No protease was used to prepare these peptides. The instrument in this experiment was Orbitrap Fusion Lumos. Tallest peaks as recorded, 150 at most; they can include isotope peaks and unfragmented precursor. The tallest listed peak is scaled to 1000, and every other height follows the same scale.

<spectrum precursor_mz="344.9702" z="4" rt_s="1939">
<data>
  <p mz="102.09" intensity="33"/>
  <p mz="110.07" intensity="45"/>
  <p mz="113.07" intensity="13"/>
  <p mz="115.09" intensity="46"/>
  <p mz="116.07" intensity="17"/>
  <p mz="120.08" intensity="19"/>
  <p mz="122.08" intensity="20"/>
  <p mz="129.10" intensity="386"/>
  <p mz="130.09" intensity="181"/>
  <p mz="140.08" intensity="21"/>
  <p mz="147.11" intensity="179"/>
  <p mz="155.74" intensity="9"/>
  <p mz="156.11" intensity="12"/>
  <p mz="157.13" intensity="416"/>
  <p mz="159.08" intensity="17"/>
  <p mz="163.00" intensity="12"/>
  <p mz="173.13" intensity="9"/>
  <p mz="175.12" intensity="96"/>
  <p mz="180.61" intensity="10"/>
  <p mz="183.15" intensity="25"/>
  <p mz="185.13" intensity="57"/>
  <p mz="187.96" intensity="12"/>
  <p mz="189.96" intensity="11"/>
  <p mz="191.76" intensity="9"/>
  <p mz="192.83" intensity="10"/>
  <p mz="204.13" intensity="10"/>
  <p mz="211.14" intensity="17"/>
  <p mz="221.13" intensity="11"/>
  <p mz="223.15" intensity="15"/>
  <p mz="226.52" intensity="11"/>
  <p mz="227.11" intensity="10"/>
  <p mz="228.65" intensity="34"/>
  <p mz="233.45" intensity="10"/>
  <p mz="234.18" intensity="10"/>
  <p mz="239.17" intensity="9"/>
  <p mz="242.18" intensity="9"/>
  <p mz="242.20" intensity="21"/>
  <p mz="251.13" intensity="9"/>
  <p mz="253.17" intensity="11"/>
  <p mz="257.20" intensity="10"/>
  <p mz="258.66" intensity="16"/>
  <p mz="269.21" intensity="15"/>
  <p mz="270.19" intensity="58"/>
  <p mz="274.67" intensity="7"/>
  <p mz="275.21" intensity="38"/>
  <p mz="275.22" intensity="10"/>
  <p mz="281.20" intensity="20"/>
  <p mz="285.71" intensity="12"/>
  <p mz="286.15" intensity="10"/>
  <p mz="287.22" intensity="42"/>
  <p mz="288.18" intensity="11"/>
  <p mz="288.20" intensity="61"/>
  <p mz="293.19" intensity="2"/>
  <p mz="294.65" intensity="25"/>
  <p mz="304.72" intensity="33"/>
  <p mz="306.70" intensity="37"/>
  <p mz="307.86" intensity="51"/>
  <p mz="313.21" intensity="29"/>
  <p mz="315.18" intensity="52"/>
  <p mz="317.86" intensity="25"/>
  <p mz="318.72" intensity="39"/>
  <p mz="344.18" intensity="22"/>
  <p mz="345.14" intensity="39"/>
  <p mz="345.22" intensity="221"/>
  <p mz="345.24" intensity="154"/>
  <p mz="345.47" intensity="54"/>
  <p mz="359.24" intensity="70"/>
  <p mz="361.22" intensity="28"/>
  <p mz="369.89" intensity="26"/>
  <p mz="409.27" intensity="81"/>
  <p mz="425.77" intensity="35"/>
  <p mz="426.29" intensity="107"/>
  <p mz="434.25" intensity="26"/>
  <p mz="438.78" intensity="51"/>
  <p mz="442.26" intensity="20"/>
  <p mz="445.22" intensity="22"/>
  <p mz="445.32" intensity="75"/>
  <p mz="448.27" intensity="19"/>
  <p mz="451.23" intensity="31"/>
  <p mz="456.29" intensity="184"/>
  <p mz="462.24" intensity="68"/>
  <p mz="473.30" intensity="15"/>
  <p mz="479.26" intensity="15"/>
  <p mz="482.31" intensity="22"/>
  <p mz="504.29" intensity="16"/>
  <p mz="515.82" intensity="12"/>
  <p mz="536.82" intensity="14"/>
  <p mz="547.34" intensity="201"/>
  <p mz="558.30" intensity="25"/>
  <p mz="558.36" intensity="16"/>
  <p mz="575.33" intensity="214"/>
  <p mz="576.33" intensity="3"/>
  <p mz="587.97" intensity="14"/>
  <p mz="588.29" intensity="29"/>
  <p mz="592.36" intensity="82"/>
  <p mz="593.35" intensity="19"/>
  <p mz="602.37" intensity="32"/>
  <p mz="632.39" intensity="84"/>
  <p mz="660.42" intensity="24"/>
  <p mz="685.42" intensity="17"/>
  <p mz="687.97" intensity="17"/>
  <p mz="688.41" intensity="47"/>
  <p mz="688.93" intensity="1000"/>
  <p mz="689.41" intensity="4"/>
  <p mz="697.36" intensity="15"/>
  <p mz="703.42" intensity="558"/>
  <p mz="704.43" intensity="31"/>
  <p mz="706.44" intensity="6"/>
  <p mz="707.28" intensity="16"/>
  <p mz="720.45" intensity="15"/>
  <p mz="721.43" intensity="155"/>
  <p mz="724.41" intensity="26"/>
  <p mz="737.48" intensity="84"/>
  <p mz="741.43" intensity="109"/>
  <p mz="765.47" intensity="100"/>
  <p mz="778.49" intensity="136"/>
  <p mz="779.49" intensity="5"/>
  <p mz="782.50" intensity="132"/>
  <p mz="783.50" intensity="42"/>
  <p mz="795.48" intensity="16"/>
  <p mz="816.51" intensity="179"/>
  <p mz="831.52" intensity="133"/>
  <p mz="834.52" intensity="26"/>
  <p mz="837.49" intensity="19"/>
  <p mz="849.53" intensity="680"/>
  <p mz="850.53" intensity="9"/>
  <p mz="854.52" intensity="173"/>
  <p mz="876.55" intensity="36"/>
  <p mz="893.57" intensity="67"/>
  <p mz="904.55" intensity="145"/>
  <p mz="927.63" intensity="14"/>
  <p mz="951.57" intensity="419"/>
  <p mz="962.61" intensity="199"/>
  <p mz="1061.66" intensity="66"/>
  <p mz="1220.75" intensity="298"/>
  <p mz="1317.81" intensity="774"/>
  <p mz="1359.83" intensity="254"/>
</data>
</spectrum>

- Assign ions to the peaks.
  175.12 is y1 +R, 288.20 is y2 +L, 359.24 is y3 +A, 456.29 is y4 +P, 228.65 is y4²⁺, 306.70 is y5²⁺ +R, 741.43 is y6 +E, 854.52 is y7 +L, 951.57 is y8 +P, 317.86 is y8³⁺, 369.89 is y9³⁺ +R, 1220.75 is y10 +L, 270.19 is b2 +RL, 426.29 is b3 +R, 318.72 is b5²⁺ +PL, 765.47 is b6 +E, 307.86 is b7³⁺ +R, 724.41 is y6-NH3, 837.49 is y7-NH3, 602.37 is y10-NH3²⁺, 253.17 is b2-NH3, 409.27 is b3-NH3, 904.55 is b7-NH3, 536.82 is b9-NH3²⁺, 242.20 is a2, 737.48 is a6, 688.93 is parent²⁺

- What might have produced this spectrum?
  RLRPLERPALR
Estimated probability: 99%

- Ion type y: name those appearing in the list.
  y1, y2, y3, y4, y5, y6, y7, y8, y9 and y10.

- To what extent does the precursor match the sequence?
  Calculated m/z 344.9704 implies an error of -0.5 ppm.

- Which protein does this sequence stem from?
  PHD finger protein 20-like protein 1 (PHF20L1, A8MW92), residues 64 to 74.

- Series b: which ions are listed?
  b2, b3, b5, b6 and b7.